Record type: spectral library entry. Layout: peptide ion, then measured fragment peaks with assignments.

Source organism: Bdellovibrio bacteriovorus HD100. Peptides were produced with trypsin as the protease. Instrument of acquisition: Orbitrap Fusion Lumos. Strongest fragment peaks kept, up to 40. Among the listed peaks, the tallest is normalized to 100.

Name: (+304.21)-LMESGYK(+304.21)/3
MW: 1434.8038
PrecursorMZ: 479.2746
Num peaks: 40
136.076 47 imm. Y
193.097 9
226.812 3
226.828 9
230.171 4
233.180 3
282.052 2
299.061 8
300.062 11
305.214 11 tag ion
307.695 5 y2++
330.112 4
355.069 4
356.070 9
362.236 3
388.288 4
390.304 11 a1
418.298 64 b1
450.318 4
451.319 100 y1
454.816 2
455.318 3
511.829 3
512.330 8
512.831 16
521.344 5 a2
548.337 3
549.338 45 b2
562.365 5
614.382 16 y2
650.387 6 a3
671.403 13 y3
678.380 23 b3
737.418 3 a4
747.399 2 b4-H2O
758.436 6 y4
765.413 9 b4
804.423 6 b5-H2O
822.435 18 b5
868.531 2
Certainty: confident